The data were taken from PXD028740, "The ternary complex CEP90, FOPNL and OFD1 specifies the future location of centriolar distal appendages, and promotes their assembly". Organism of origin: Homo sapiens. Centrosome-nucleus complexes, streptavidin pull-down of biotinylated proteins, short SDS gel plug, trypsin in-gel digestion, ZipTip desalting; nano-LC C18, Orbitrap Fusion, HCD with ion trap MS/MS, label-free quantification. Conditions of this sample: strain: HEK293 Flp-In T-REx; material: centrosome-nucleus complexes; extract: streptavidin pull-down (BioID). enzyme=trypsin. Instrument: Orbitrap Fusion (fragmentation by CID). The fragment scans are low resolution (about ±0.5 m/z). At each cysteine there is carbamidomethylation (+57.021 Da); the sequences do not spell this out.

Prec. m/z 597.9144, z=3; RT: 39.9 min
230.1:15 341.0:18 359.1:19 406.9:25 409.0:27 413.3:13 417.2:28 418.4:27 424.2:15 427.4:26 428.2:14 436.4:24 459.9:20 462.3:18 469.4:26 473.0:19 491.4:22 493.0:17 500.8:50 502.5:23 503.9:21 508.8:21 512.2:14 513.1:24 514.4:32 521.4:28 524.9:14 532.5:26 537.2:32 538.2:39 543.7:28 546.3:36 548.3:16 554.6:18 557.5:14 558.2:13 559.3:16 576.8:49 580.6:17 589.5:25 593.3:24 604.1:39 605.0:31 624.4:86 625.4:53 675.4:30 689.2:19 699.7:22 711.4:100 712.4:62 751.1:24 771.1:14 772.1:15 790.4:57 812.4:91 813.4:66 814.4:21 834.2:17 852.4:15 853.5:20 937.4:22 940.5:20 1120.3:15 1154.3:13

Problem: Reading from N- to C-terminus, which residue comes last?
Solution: Arginine, written R.

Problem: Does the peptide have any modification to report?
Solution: No modifications to list.

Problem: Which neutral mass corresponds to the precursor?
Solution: Using (m/z − 1.00728) × 3, the mass is 1790.721 Da.

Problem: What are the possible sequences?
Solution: ESCNMETQTSSTFNR
Reliability: confident, 99%

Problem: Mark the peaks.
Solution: {"711.4": "y6+", "812.4": "y7+", "624.4": "y5+", "604.1": "b5-H2O+", "537.2": "y4+", "521.4": "y9++", "532.5": "b9-H2O++", "406.9": "y7++", "436.4": "y3+", "751.1": "b6+", "940.5": "y8+", "359.1": "b3-H2O+", "852.4": "b7+"}

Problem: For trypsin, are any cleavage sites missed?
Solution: None.